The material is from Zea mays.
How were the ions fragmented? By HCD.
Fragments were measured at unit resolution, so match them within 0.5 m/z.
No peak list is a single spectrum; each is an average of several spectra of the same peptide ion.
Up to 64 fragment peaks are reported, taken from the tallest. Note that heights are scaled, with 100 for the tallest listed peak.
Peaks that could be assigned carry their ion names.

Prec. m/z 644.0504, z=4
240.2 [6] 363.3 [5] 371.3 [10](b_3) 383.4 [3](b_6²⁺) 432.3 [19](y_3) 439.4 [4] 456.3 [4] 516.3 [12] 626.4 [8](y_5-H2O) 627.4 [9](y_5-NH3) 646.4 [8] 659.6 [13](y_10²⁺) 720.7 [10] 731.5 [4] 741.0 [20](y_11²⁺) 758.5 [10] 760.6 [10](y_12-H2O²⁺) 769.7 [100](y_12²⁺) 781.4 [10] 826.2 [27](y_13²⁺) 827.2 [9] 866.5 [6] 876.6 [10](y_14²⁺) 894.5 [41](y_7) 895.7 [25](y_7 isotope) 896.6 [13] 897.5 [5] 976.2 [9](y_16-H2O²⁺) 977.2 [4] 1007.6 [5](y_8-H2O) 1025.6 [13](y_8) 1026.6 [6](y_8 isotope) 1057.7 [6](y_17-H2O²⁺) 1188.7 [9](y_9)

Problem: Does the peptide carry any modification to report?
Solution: Yes - carbamidomethylation on C6.

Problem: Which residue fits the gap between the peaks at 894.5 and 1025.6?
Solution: The gap comes to 131.1. The residue that fits is methionine (M), residue mass 131.0.

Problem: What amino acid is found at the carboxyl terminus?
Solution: Lysine, i.e. K.

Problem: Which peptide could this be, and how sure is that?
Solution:
#1 LEQAYC[Carbamidomethyl]GTIGYEYMHIPDREK - firm

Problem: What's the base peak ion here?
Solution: The peak at m/z 769.7 is the ion y_12²⁺, which here means the last 12 residues (GYEYMHIPDREK), charge 2+.